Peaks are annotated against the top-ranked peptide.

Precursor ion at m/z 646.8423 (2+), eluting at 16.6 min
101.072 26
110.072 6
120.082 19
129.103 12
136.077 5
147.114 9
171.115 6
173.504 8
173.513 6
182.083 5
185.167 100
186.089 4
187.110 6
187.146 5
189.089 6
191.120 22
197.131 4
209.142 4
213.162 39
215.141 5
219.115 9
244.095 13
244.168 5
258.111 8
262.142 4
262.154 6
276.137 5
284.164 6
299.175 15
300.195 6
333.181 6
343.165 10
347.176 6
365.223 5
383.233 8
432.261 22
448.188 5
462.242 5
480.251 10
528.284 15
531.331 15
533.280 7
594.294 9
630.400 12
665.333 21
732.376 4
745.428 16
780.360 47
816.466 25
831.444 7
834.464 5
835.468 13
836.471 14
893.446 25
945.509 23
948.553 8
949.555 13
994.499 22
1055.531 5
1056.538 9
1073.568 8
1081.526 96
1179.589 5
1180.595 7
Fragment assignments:
ion	m/z
y1	182.083
y4	533.280
y6	732.376
y7	831.444
y10	1179.589
b2	171.115
b3	299.175
b4	462.242
imm(Q)	101.072
imm(H)	110.072
imm(Y)	136.077
y10 isotope	1180.595
Suggested sequence: LGQYVQAHTLY, probable, 90%
Elemental formula: C60H89N15O17; Precursor error: +10.8 ppm; Bond coverage: 7 of 10; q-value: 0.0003; Protein's organism: Saccharomyces cerevisiae; Neutral mass: 1291.670 Da; Peptide ends: one end was not made by the enzyme; Residues whose order the peaks leave open: Q6-A7, H8-L10

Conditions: Sampled organism(s): Saccharomyces cerevisiae. Protein cleavage by trypsin. Frag. method: HCD.